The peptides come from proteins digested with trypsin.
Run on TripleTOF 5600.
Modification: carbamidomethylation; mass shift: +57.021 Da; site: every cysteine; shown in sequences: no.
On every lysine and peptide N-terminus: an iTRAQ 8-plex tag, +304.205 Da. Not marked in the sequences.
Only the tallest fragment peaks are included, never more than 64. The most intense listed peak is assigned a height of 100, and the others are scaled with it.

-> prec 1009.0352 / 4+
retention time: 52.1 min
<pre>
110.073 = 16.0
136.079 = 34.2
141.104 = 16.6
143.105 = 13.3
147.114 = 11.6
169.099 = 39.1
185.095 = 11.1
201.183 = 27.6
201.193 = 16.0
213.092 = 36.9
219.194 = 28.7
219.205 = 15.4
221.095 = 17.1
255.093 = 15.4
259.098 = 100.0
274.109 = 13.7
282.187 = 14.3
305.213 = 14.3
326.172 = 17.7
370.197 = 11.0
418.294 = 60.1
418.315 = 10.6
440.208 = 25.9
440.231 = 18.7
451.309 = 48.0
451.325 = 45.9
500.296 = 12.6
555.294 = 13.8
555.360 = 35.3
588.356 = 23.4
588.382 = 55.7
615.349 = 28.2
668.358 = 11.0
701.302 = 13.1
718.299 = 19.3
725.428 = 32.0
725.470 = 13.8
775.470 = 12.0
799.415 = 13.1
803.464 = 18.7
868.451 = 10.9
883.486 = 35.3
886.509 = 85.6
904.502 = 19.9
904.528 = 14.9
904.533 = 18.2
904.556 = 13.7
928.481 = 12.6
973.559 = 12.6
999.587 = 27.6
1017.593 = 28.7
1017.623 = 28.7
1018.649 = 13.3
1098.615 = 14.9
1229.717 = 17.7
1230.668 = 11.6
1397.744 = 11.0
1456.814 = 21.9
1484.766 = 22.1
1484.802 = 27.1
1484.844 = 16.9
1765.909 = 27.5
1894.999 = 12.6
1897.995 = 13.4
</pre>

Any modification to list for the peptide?
No, there is none to report.

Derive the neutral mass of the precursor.
Multiplying (m/z − 1.00728) by 4 gives a neutral mass of 4032.112 Da.

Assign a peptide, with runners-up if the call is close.
LHTFTLPDLNYDYGALEPAISGEIMEIHHK
Match confidence: almost certain, 99%

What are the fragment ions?
H immonium (110.073), intact tag (305.213), internal-LPD (326.172), b1 (418.294), y1 (451.325), b6-H2O²⁺ (500.296), b2 (555.360), y2 (588.382), b8²⁺ (615.349), y3 (725.428), b4 (803.464), y13²⁺ (883.486), b5-H2O (886.509), b5 (904.528), b6-H2O (999.587), b6 (1017.593), y6 (1098.615), y9 (1397.744), b10 (1456.814), y10 (1484.766), y14 (1894.999), b13 (1897.995)

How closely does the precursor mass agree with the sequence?
The error is +5.0 ppm relative to the theoretical m/z of 1009.0302.

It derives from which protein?
Superoxide dismutase (Ahy_B10g104164, A0A444X4W6), residues 34 to 63; the same sequence is also encoded elsewhere (other genes: 1).